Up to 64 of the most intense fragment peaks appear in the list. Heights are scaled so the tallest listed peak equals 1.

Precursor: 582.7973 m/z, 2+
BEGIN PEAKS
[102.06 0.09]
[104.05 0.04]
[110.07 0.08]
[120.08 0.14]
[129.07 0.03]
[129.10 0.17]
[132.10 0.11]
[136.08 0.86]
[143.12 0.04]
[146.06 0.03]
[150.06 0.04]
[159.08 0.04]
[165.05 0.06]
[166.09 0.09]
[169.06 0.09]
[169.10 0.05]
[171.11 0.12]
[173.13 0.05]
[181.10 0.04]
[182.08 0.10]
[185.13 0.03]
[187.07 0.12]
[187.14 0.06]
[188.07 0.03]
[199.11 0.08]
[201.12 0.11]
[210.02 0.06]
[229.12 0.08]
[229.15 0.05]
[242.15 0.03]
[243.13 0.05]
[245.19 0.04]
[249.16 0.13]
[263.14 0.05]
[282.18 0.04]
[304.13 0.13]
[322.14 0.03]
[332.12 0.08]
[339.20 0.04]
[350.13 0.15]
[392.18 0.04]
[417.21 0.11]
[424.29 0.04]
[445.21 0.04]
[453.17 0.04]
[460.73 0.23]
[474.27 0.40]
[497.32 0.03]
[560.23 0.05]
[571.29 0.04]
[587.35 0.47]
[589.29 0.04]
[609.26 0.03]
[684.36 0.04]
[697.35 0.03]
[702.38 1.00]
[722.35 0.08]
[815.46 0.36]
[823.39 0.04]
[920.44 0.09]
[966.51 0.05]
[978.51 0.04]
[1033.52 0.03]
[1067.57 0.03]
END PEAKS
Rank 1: EGYIDLGREL
Posterior probability: 99%
Next best: -
PTMs: none; Theoretical neutral mass: 1163.5823 Da; Error: -1.9 ppm; Intensity explained: 63%; Bonds covered: 6 of 9; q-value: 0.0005
Matched peaks: 102.06 = a1+; 132.10 = y1+; 136.08 = imm. Y; 143.12 = LG-CO internal; 159.08 = a2+; 169.06 = b2-H2O+; 171.11 = LG internal; 187.07 = b2+; 188.07 = b2+ iso1; 201.12 = ID-CO internal; 229.12 = ID internal; 243.13 = y2-H2O+; 322.14 = a3+; 332.12 = b3-H2O+; 350.13 = b3+; 392.18 = YID internal; 445.21 = b4-H2O+; 474.27 = y4+; 560.23 = b5-H2O+; 587.35 = y5+; 684.36 = y6-H2O+; 702.38 = y6+; 815.46 = y7+

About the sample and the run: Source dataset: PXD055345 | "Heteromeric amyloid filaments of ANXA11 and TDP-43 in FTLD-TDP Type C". Organism of origin: Homo sapiens. Sample conditions: material: prefrontal cortex, sarkosyl-insoluble filament extract; clinical group: FTLD-TDP type C; extract: sarkosyl-insoluble, chymotrypsin digest; fraction: 2. Digestion protease: chymotrypsin. Data were collected with HCD fragmentation on Q Exactive Plus.